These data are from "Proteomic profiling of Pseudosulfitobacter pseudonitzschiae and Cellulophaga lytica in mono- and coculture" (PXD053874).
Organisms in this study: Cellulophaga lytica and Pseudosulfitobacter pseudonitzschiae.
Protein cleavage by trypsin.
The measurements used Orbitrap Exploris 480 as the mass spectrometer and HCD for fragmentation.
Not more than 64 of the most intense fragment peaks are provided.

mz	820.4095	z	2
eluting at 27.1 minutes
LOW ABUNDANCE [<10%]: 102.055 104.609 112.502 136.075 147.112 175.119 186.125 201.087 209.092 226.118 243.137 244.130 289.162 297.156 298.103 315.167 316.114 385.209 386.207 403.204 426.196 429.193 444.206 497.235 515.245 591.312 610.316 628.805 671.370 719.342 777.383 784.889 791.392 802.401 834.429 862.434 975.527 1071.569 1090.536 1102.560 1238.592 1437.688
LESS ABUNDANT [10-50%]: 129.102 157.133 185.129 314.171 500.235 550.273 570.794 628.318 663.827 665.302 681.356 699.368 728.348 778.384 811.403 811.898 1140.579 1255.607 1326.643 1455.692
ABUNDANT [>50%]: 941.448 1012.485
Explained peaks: 175.119 (y(1) +R); 289.162 (y(2) +N); 403.204 (y(3) +N); 550.273 (y(4) +F); 665.302 (y(5) +D); 778.384 (y(6) +L); 941.448 (y(7) +Y); 1012.485 (y(8) +A); 1140.579 (y(9) +K); 570.794 (y(9)²⁺); 1255.607 (y(10) +D); 1326.643 (y(11) +A); 663.827 (y(11)²⁺); 1455.692 (y(12) +E); 728.348 (y(12)²⁺); 784.889 (y(13)²⁺ +L); 185.129 (b(2) +AL); 314.171 (b(3) +E); 385.209 (b(4) +A); 500.235 (b(5) +D); 699.368 (b(7) +KA); 862.434 (b(8) +Y); 1090.536 (b(10) +LD); 1437.688 (y(12)-H2O); 719.342 (y(12)-H2O²⁺); 610.316 (b(6)-H2O); 681.356 (b(7)-H2O); 157.133 (a(2)); 671.370 (a(7)); 811.403 (p-H2O²⁺); 811.898 (p-NH3²⁺); 201.087 (int(EA)); 244.130 (int(DK)); 298.103 (int(EAD-H2O)); 315.167 (int(ADK)); 316.114 (int(EAD)); 444.206 (int(EADK)); 102.055 (imm E); 136.075 (imm Y)
Possible peptides: {"ALEADKAYLDFNNR": "almost certain"}
Modifications: none
Chemical formula: C72H110N20O24
Matched intensity: 86%
Bond coverage: 13 of 13
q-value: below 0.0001
From protein: Tetracyclin repressor-like C-terminal domain-containing protein (Celly_3161, F0RE23)
Species: Cellulophaga lytica
Order taken from the database: none